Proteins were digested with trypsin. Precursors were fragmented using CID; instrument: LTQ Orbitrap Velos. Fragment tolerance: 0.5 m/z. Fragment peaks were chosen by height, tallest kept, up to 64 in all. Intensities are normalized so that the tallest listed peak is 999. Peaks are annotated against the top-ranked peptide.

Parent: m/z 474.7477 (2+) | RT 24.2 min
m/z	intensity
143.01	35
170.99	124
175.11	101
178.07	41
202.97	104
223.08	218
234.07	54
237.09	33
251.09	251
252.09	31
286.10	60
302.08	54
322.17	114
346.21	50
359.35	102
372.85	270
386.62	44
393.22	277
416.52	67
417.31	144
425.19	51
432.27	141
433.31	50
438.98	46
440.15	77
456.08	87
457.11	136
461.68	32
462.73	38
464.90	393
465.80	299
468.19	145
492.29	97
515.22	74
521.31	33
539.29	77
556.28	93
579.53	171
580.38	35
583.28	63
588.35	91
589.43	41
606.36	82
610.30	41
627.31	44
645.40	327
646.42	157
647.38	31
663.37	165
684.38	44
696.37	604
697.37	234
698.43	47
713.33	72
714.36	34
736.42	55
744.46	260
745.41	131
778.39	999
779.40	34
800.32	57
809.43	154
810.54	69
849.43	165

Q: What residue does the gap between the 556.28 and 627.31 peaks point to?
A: Gap 71.03: alanine (A), residue mass 71.04.

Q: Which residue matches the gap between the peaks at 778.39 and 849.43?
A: Taking the difference yields 71.04, in agreement with alanine (A), residue mass 71.04.

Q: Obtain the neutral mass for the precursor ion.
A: Taking the proton mass 1.00728 off the m/z and then multiplying by 2 gives 947.481 Da.

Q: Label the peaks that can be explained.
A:
175.11 y(1)
322.17 y(2)
393.22 y(3)
492.29 y(4)
606.36 y(5)
663.37 y(6)
778.39 y(7)
849.43 y(8)
425.19 y(8)^2
170.99 b(2)
286.10 b(3)
457.11 b(5)
556.28 b(6)
627.31 b(7)
588.35 y(5)-18
440.15 b(5)-17
539.29 b(6)-17
610.30 b(7)-17
589.43 y(5)-18+i
779.40 y(7)+i

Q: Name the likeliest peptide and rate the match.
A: VADGNVAFR
Confidence in the match: 0.99
Other contenders: nothing close

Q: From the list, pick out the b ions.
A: b2, b3, b5, b6 and b7.

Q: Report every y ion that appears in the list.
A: y1, y2, y3, y4, y5, y6, y7 and y8.